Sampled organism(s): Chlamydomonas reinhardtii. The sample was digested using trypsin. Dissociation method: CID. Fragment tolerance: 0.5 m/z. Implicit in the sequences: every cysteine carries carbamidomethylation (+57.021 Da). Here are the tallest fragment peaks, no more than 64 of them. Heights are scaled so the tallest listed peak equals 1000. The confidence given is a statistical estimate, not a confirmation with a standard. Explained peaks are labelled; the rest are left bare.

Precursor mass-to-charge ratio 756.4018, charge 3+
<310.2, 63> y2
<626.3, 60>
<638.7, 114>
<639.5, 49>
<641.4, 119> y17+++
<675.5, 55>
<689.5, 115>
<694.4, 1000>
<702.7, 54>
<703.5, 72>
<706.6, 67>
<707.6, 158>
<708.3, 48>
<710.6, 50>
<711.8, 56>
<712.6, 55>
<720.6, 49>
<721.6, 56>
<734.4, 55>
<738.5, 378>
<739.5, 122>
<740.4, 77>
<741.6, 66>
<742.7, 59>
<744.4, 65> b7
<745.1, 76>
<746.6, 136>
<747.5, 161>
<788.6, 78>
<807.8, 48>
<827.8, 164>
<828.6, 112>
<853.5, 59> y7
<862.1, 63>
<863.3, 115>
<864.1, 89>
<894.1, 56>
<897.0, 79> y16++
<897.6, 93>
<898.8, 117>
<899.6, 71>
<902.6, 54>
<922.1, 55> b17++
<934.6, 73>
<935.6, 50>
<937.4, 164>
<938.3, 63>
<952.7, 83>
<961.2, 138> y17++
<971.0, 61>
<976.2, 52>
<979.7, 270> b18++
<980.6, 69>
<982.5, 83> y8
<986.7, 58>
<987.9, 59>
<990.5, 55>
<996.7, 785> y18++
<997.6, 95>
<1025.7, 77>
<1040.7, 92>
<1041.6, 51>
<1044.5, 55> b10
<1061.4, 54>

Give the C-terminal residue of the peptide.
K, that is, lysine.

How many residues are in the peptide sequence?
Peptide length = 20 residues.

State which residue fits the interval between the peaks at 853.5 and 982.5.
With a residue mass of 129.0, glutamate (E) matches the gap of 129.0.

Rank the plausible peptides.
{"FKAQAVVNGEIKEISLDDYK": "firm, 99%"}

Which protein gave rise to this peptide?
Peroxiredoxin (CHLRE_02g114600v5, A8I2V3), residues 12 to 31.

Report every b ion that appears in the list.
b7, b10, b17 and b18.